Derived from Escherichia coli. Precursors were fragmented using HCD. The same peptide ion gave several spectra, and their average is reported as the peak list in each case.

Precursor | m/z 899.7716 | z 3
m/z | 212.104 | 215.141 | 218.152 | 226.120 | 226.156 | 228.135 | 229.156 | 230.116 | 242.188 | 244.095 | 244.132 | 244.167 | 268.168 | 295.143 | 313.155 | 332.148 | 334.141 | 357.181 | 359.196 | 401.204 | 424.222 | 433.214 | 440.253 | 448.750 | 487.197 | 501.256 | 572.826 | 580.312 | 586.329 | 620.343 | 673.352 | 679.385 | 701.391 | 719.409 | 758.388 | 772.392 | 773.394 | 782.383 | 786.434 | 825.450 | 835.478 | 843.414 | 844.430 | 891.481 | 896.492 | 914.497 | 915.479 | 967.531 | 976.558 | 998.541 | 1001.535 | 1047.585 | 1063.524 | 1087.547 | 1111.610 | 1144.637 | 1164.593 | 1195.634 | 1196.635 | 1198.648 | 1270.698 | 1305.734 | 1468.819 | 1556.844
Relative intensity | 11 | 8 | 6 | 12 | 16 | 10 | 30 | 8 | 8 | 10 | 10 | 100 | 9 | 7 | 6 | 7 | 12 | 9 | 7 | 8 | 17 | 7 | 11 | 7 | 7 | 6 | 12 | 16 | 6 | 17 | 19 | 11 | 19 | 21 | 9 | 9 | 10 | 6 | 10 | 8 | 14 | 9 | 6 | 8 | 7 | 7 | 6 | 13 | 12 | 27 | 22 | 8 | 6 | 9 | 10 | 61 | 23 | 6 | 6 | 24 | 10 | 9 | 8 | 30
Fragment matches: y6 (620.343) | y7 (719.409) | y10 (976.558) | y11 (1047.585) | y12 (1144.637) | y12 2+ (572.826) | y16 (1556.844) | b3 (334.141) | b4 (433.214) | y7-H2O (701.391) | int. PAG (226.120) | int. PAGS (313.155)
Possible sequences:
1. DAFVSN[Deamidated]NYDNLDALPAGSIVGTSSLR (30%)
2. DAFVSNN[Deamidated]YDNLDALPAGSIVGTSSLR (30%)
3. DAFVSNNYDN[Deamidated]LDALPAGSIVGTSSLR (25%)
These differ only in where the modification sits.